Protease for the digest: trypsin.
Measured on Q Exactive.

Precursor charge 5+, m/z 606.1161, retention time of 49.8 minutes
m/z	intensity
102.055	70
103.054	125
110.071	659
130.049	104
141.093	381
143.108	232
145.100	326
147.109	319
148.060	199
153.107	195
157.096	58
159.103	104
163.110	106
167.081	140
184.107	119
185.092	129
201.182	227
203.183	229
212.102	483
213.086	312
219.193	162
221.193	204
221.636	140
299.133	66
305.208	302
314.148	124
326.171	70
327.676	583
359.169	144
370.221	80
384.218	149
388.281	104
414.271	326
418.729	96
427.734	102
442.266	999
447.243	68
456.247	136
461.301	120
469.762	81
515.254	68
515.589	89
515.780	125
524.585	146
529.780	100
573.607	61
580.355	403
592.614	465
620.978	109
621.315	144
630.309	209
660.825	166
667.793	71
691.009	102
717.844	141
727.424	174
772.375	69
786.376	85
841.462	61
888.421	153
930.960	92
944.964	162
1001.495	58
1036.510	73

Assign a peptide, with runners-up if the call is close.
{"(itraq8)-HPDLSGFFDNHFGLISPNFK(itraq8)E": 0.99}

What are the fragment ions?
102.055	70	imm. E
103.054	125	unknown
110.071	659	imm. H
130.049	104	y1-H2O
141.093	381	unknown
143.108	232	unknown
145.100	326	unknown
147.109	319	unknown
148.060	199	y1
153.107	195	unknown
157.096	58	internal-SP-CO
159.103	104	unknown
163.110	106	unknown
167.081	140	internal-SP-H2O
184.107	119	internal-PN-CO
185.092	129	internal-SP
201.182	227	unknown
203.183	229	unknown
212.102	483	internal-PN
213.086	312	internal-PD
219.193	162	unknown
221.193	204	unknown
221.636	140	b1++
299.133	66	internal-SPN
305.208	302	cleaved tag
314.148	124	unknown
326.171	70	internal-PDL
327.676	583	b3++
359.169	144	internal-PNF
370.221	80	unknown
384.218	149	b4++
388.281	104	unknown
414.271	326	a1
418.729	96	b5-H2O++
427.734	102	b5++
442.266	999	b1
447.243	68	b6-H2O++
456.247	136	b6++
461.301	120	unknown
469.762	81	y5++
515.254	68	unknown
515.589	89	unknown
515.780	125	unknown
524.585	146	b11+++
529.780	100	b7++
573.607	61	b12+++
580.355	403	y2
592.614	465	b13+++
620.978	109	unknown
621.315	144	unknown
630.309	209	b14+++
660.825	166	b9++
667.793	71	unknown
691.009	102	unknown
717.844	141	b10++
727.424	174	y3
772.375	69	unknown
786.376	85	b11++
841.462	61	y4
888.421	153	b13++
930.960	92	unknown
944.964	162	b14++
1001.495	58	b15++
1036.510	73	b16-NH3++

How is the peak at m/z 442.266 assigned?
Ion b1 is the peak at m/z 442.266: the first residue (H), charge 1+.

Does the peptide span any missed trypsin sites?
The number of missed sites is 1: after K20.